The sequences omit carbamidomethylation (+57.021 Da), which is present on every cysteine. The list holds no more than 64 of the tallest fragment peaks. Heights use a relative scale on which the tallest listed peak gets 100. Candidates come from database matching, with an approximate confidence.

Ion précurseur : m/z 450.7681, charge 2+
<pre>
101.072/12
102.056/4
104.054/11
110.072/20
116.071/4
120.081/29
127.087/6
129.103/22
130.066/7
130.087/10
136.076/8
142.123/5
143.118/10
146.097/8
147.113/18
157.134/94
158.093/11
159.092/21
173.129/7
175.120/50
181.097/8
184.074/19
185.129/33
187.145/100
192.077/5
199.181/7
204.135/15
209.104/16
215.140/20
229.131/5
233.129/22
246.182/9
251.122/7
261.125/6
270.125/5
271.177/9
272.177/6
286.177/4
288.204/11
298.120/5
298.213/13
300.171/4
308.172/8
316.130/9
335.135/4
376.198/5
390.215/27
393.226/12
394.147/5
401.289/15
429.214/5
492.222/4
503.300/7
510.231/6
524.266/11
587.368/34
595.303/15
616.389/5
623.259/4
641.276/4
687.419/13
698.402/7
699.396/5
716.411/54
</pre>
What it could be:
  AIEWLIR (99%)
Elemental formula: C43H69N11O10; Monoisotopic mass: 899.5229 Da; Backbone bonds with an ion: 5 of 6; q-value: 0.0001; Neutral mass: 899.522 Da
Identified fragments: [(157.134, "a_2"), (716.411, "y_5"), (175.120, "y_1"), (587.368, "y_4"), (185.129, "b_2"), (159.092, "imm W"), (401.289, "y_3"), (288.204, "y_2"), (158.093, "y_1-NH3"), (271.177, "y_2-NH3"), (698.402, "y_5-H2O"), (429.214, "IEW internal"), (286.177, "a_3"), (102.056, "imm E")]

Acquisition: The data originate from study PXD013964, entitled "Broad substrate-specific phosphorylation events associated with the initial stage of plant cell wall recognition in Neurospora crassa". The sample was sourced from Neurospora crassa. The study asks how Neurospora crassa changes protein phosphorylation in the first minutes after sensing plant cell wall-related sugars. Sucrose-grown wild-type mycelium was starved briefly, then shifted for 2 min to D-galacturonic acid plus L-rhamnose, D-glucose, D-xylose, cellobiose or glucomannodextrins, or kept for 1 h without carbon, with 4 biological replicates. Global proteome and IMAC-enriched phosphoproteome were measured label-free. Sample conditions: strain: FGSC 2489; genotype: wild type; medium: Vogel's salts, pre-grown on 2% sucrose; treatment: D-xylose; dose: 2 mM; time: 2 minute. The proteins were cleaved with trypsin. The instrument was Q Exactive.